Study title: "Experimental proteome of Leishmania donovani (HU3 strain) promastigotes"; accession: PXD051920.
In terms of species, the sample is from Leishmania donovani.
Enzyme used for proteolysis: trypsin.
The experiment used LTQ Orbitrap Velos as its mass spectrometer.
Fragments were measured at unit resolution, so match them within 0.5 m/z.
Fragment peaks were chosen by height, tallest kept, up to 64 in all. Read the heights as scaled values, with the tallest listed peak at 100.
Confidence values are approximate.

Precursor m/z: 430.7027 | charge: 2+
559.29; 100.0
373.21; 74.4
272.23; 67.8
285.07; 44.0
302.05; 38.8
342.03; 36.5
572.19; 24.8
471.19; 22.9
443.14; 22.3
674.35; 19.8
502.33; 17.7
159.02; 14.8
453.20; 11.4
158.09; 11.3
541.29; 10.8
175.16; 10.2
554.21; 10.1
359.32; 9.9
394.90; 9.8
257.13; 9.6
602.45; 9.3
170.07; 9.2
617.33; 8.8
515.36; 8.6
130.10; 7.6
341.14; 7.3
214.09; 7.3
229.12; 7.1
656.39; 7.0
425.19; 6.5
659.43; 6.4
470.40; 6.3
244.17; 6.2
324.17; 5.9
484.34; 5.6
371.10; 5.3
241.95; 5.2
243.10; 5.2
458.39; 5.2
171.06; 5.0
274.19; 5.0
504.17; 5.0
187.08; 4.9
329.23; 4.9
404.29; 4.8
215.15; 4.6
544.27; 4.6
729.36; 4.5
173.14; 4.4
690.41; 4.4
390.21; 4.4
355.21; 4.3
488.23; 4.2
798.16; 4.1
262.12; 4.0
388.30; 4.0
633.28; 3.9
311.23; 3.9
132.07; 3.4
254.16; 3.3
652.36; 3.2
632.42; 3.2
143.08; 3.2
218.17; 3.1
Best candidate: WDGETPR
Posterior probability: 0.99
Not ruled out: none in contention
Mods: none | Precursor mass error: +9.8 ppm | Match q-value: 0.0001 | Residues the ladder does not order: none
Identified fragments: 175.16 -> y1 | 272.23 -> y2 | 373.21 -> y3 | 502.33 -> y4 | 559.29 -> y5 | 674.35 -> y6 | 302.05 -> b2 | 359.32 -> b3 | 488.23 -> b4 | 158.09 -> y1-17 | 254.16 -> y2-18 | 355.21 -> y3-18 | 484.34 -> y4-18 | 541.29 -> y5-18 | 656.39 -> y6-18 | 341.14 -> b3-18 | 274.19 -> a2